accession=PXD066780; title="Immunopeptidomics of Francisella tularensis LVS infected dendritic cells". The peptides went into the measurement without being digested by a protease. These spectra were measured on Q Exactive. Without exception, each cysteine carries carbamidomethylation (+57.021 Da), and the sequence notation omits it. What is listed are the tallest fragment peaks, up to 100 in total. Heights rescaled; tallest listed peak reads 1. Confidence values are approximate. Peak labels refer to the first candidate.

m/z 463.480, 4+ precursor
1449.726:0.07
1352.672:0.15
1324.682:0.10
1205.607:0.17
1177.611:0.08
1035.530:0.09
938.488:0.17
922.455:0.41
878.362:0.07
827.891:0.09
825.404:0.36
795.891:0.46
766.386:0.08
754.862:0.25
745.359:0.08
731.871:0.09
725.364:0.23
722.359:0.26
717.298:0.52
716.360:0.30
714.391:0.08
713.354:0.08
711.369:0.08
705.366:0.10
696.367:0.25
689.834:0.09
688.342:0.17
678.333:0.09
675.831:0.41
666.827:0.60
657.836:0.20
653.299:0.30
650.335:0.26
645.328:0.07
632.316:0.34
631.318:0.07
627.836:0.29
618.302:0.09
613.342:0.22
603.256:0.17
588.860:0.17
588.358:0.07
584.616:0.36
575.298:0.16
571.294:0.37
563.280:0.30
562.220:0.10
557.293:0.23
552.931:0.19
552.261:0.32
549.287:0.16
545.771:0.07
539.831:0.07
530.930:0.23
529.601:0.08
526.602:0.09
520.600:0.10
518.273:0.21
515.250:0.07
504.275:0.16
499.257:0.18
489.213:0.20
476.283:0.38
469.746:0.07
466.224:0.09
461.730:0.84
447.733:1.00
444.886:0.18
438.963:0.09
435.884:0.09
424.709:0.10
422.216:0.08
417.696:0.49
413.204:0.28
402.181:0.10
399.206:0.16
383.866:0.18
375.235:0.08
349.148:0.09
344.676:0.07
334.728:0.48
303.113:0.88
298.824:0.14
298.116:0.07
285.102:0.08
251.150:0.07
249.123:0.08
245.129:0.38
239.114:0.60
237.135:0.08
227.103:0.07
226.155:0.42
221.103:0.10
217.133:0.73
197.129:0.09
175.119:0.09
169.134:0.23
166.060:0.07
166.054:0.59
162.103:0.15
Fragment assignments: 166.054 is y1, 303.113 is y2, 402.181 is y3, 489.213 is y4, 603.256 is y5, 717.298 is y6, 689.834 is y12++, 827.891 is y14++, 552.261 is y14+++, 584.616 is y15+++, 197.129 is b2, 1449.726 is b13, 725.364 is b13++, 239.114 is y2-CH4SO, 285.102 is y2-H2O, 653.299 is y6-CH4SO, 657.836 is y12-CH4SO++, 745.359 is y13-H2O++, 795.891 is y14-CH4SO++, 716.360 is b13-H2O++, 766.386 is b14-NH3++, 169.134 is a2, 631.318 is internal PFETR, 688.342 is internal PFETRG
Matches:
1. VPFETRGPHINNSVHM[+15.9949] (prob. 0.99)
PTMs: oxidation on M16
Elemental formula: C80H123N25O24S
Matched intensity: 29%
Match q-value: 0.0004
Source protein: Phosphatidylinositol-3,5-bisphosphate 3-phosphatase MTMR3 (Mtmr3, Q8K296)
Location: 831-846
Organism: Mus musculus
Observed mass: 1849.891 Da
Order taken from the database: F3-E4, T5-I10